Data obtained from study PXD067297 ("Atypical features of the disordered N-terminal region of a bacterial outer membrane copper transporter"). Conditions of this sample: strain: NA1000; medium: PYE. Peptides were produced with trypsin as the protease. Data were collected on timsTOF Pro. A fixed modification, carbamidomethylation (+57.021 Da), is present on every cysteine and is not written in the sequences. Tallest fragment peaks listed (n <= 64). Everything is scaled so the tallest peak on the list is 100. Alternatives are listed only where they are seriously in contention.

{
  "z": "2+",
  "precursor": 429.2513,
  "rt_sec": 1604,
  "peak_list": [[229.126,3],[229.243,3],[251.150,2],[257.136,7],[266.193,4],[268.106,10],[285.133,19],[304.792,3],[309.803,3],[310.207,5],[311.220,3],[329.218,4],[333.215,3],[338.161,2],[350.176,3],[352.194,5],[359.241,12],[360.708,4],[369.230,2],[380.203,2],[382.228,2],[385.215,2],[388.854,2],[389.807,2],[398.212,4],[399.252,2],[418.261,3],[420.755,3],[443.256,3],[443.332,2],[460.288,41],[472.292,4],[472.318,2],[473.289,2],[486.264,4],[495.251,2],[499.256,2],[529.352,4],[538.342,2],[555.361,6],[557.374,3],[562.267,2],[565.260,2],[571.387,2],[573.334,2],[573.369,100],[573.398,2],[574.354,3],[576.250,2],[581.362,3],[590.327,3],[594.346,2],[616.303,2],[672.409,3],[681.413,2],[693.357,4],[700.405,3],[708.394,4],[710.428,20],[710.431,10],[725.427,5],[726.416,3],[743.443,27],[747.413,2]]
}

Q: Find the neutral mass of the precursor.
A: The m/z less the proton mass (1.00728), all multiplied by 2, is 856.488 Da.

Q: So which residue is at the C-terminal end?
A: That is arginine (R).

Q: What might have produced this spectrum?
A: FHLTIAR, probable

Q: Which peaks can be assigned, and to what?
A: 229.13 -> y2-NH3 | 251.15 -> internal HL | 257.14 -> a2 | 285.13 -> b2 | 359.24 -> y3 | 380.20 -> b3-H2O | 398.21 -> b3 | 443.26 -> y4-NH3 | 460.29 -> y4 | 555.36 -> y5-H2O | 573.37 -> y5 | 594.35 -> b5-H2O | 710.43 -> y6